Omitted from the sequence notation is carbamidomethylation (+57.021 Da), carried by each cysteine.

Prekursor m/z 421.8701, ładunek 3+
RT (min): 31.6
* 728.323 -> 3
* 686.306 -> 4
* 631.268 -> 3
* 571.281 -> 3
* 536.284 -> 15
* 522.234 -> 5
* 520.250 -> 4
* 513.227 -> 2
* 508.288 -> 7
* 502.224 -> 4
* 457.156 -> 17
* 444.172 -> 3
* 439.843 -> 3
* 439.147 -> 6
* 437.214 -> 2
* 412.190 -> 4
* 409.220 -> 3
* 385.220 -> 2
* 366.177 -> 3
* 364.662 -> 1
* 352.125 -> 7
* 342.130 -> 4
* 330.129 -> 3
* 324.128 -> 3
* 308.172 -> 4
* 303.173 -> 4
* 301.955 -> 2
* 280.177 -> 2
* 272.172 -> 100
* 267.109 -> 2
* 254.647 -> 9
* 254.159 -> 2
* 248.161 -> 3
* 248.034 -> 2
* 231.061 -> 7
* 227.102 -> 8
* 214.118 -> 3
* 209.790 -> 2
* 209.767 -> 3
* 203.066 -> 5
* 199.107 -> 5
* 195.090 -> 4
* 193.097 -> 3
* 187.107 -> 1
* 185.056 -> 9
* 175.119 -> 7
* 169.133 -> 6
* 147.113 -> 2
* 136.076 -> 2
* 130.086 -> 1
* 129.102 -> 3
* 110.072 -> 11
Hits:
* VEHGIPEDDPR	99%
Formula: C53H82N16O20; Precursor error: -0.5 ppm; Bond coverage: 6 of 10; Neutral mass: 1262.588 Da; Order not fixed by the main ion series: V1-H3, G4-I5
Fragment assignments: 272.17 [y_2] | 457.16 [PEDD internal] | 536.28 [b_5] | 110.07 [imm H] | 227.10 [PE internal] | 175.12 [y_1] | 508.29 [a_5] | 199.11 [PE-28 internal] | 502.22 [y_4] | 308.17 [HGI internal] | 342.13 [PED internal] | 631.27 [y_5] | 728.32 [y_6] | 366.18 [b_3] | 324.13 [EHG internal] | 267.11 [EH internal] | 437.21 [EHGI internal] | 254.16 [y_2-18] | 364.66 [y_6^2+]
Probably mixed in: DDVNPVGYHDGEHTK, charge 4, m/z 421.44; its peaks: 147.11 [y_1] | 231.06 [b_2] | 248.16 [y_2] | 330.13 [b_3] | 385.22 [y_3] | 444.17 [b_4] | 571.28 [y_5] | 686.31 [y_6]

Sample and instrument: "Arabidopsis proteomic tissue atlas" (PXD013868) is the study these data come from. Derived from Arabidopsis thaliana. The sample: strain: Columbia-0; genotype: wild type. Proteins were digested with trypsin. Acquisition details: instrument Q Exactive HF, fragmentation HCD.